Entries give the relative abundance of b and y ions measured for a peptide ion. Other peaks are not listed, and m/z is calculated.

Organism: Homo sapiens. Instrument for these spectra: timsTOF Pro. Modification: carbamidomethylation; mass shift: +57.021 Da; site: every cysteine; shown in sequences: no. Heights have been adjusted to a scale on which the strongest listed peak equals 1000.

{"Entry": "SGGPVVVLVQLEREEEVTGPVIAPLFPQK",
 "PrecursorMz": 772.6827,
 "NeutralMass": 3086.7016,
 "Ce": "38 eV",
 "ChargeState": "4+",
 "peaks": [[372.224,541,"y3"],[497.272,613,"b6"],[583.850,757,"y11++"],[596.340,369,"b7"],[632.377,108,"y5"],[709.424,757,"b8"],[729.429,820,"y6"],[800.466,1000,"y7"],[913.551,729,"y8"],[990.026,703,"b19++"]]}

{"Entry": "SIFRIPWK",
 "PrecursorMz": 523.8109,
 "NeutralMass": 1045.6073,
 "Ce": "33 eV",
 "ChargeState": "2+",
 "peaks": [[201.123,1000,"b2"],[333.192,727,"y2"],[430.245,614,"y3"],[504.293,697,"b4"],[617.377,750,"b5"],[699.430,591,"y5"],[714.430,439,"b6"],[846.498,538,"y6"],[900.509,515,"b7"]]}

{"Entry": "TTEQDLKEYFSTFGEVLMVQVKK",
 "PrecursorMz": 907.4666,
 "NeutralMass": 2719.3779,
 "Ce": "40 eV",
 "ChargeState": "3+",
 "peaks": [[374.276,546,"y3"],[502.335,511,"y4"],[575.231,624,"b5"],[601.403,347,"y5"],[688.315,404,"b6"],[689.892,652,"y12++"],[722.336,511,"b12++"],[732.444,631,"y6"],[824.380,397,"b14++"],[845.528,475,"y7"],[888.902,404,"b15++"],[938.436,213,"b16++"],[944.596,149,"y8"],[945.452,411,"b8"],[1017.042,64,"y17++"],[1130.660,433,"y10"],[1131.098,312,"y19++"],[1195.127,631,"y20++"],[1255.584,596,"b10"],[1259.649,1000,"y21++"],[1277.729,667,"y11"],[1287.643,560,"b22++"]]}

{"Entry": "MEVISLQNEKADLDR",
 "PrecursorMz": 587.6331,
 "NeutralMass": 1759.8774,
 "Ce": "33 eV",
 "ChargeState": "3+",
 "peaks": [[261.090,338,"b2"],[360.159,480,"b3"],[403.230,493,"y3"],[518.257,392,"y4"],[544.770,615,"y9++"],[589.294,344,"y5"],[601.312,1000,"y10++"],[644.828,642,"y11++"],[717.389,358,"y6"],[750.904,608,"y13++"],[815.426,662,"y14++"],[846.432,372,"y7"],[960.474,331,"y8"]]}

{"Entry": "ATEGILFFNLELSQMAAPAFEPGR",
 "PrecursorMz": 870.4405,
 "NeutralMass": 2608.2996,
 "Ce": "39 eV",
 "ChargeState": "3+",
 "peaks": [[422.719,690,"y8++"],[472.240,979,"b5"],[585.324,814,"b6"],[676.341,845,"y6"],[732.393,680,"b7"],[773.394,1000,"y7"],[844.431,660,"y8"],[879.461,814,"b8"],[915.468,763,"y9"],[993.504,1000,"b9"],[1046.509,794,"y10"],[1106.588,309,"b10"],[1235.631,320,"b11"]]}

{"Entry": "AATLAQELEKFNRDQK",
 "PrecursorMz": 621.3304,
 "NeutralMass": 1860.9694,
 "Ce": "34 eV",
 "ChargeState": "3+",
 "peaks": [[244.129,1000,"b3"],[390.198,624,"y3"],[546.299,603,"y4"],[653.841,575,"y10++"],[660.342,695,"y5"],[717.870,383,"y11++"],[753.389,787,"y12++"],[807.411,511,"y6"],[809.931,475,"y13++"],[860.455,724,"y14++"],[895.973,596,"y15++"],[1064.548,333,"y8"]]}

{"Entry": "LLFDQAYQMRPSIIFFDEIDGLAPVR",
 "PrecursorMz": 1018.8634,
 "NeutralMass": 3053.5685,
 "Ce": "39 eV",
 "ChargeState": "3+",
 "peaks": [[371.240,509,"y3"],[374.244,392,"b3"],[442.277,292,"y4"],[489.271,281,"b4"],[555.361,351,"y5"],[612.383,556,"y6"],[617.329,444,"b5"],[688.366,58,"b6"],[725.861,725,"b12++"],[727.410,333,"y7"],[782.403,287,"b13++"],[838.945,1000,"b14++"],[840.494,433,"y8"],[851.430,146,"b7"],[912.479,228,"b15++"],[969.536,474,"y9"],[979.488,105,"b8"],[986.013,415,"b16++"],[1038.551,257,"y18++"],[1043.527,251,"b17++"],[1084.563,281,"y10"],[1108.048,333,"b18++"],[1164.590,327,"b19++"],[1184.112,672,"y20++"],[1283.660,415,"y22++"],[1341.173,485,"y23++"],[1378.700,339,"y12"],[1414.707,170,"y24++"]]}

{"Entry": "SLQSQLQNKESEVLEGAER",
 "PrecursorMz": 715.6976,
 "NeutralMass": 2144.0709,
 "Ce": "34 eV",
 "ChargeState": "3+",
 "peaks": [[329.182,583,"b3"],[337.677,736,"y6++"],[432.220,681,"y4"],[561.263,670,"y5"],[657.357,1000,"b6"],[674.347,945,"y6"],[680.839,901,"y12++"],[736.373,879,"b13++"],[773.415,824,"y7"],[857.436,1000,"b15++"],[902.458,593,"y8"],[908.955,275,"y16++"],[972.985,549,"y17++"],[989.490,615,"y9"],[1029.527,539,"y18++"],[1156.596,99,"b10"]]}

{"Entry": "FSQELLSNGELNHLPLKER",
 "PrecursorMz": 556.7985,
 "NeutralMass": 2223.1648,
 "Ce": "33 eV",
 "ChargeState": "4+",
 "peaks": [[363.166,365,"b3"],[446.772,464,"y7++"],[492.209,317,"b4"],[503.793,456,"y8++"],[545.341,274,"y4"],[642.393,873,"y5"],[653.367,599,"y11++"],[710.389,1000,"y12++"],[753.905,456,"y13++"],[755.477,306,"y6"],[892.536,44,"y7"],[1006.579,254,"y8"]]}